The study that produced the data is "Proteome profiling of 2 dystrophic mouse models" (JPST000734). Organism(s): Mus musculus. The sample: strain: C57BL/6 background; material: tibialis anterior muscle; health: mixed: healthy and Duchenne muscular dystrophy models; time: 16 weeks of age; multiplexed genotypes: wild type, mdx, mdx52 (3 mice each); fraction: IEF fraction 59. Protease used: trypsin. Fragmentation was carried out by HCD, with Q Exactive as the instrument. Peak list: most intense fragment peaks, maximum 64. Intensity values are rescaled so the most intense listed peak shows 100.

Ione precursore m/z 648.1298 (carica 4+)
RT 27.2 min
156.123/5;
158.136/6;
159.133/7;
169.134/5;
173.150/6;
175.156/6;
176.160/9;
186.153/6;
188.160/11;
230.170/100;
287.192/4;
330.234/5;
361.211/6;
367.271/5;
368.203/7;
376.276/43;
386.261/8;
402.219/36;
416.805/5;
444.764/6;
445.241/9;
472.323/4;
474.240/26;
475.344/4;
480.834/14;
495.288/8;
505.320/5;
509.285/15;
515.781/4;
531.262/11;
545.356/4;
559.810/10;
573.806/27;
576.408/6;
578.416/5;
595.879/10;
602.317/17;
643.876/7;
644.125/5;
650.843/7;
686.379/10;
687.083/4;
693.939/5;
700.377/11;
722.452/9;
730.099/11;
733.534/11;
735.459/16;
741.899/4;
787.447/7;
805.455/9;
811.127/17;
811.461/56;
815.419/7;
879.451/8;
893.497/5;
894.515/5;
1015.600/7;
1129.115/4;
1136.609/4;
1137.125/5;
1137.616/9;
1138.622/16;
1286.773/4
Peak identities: y1 +K[+229.1629] 376.28, y2 +K[+229.1629] 733.53, y2++ 367.27, y3++ +V 416.81, y4++ +Q 480.83, y5++ +E 545.36, y6++ +T 595.88, y8++ +PV 693.94, y9++ +G 722.45, y12+++ +K[+229.1629]EE 687.08, y13+++ +E 730.10, b1 +[+229.1629]-G 287.19, b2 +D 402.22, b3 +E 531.26, b4++ +K[+229.1629] 444.76, b5++ +E 509.29, b6++ +E 573.81, b7++ +G 602.32, b8++ +P 650.84, b9++ +V 700.38, b11++ +TE 815.42, b12++ +Q 879.45, y4-NH3++ 472.32, b10-H2O++ 741.90, prec-NH3++++ 643.88, cleaved tag 230.17, prec-NH3++++ iso1 644.13
Rank 1: [+229.1629]-GDEK[+229.1629]EEGPVTEQVK[+229.1629]K[+229.1629]
How sure: 99%
Modified residues: a TMT 6/10/11-plex tag on the N-terminus, a TMT 6/10/11-plex tag on K4, a TMT 6/10/11-plex tag on K14 and a TMT 6/10/11-plex tag on K15
Monoisotopic mass: 2588.4833 Da
Matched intensity: 54%
Backbone bonds with an ion: 14 of 14
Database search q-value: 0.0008
Protein: Ataxin-2-like protein (Atxn2l, Q7TQH0)
Neutral mass: 2588.490 Da